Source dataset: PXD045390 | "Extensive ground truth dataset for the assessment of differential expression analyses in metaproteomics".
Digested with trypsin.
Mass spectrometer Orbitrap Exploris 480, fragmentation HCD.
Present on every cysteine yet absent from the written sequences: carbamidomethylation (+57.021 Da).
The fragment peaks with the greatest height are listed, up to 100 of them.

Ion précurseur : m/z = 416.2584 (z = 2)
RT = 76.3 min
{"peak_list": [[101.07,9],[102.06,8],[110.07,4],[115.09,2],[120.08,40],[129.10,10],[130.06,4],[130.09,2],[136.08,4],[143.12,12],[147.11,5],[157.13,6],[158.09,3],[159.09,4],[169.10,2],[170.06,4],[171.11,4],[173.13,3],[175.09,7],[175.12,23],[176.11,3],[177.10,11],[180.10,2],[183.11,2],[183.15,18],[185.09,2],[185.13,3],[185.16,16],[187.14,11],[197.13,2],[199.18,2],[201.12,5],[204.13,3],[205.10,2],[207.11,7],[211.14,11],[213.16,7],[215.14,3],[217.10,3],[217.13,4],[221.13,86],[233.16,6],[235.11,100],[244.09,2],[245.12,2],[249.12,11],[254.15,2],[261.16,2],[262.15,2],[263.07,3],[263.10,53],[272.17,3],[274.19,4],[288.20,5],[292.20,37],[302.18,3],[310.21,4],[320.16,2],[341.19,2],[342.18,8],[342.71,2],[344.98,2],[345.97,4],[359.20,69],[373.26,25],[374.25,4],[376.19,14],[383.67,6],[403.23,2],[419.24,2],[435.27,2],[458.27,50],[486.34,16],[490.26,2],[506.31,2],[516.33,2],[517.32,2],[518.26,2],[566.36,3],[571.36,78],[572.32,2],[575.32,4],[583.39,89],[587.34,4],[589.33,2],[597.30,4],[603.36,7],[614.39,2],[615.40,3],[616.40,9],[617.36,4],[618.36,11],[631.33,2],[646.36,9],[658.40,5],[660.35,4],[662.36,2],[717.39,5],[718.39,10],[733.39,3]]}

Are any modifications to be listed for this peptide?
No, none to report.

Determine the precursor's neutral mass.
Take the m/z, subtract 1.00728, multiply what remains by 2, and you get 830.502 Da.

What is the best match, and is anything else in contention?
TFPIVVR (98%)

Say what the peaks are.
{"120.08": "immonium F", "158.09": "y1-NH3", "175.12": "y1", "221.13": "a2", "249.12": "b2", "274.19": "y2", "292.20": "y5^2+", "310.21": "int PIV", "373.26": "y3", "486.34": "y4", "566.36": "y5-NH3", "583.39": "y5"}
Likely also present: DFLVPSR/2 at m/z 417.23, with y2 262.15, b2 263.10, y3 359.20, b3 376.19, y4 458.27, y5 571.36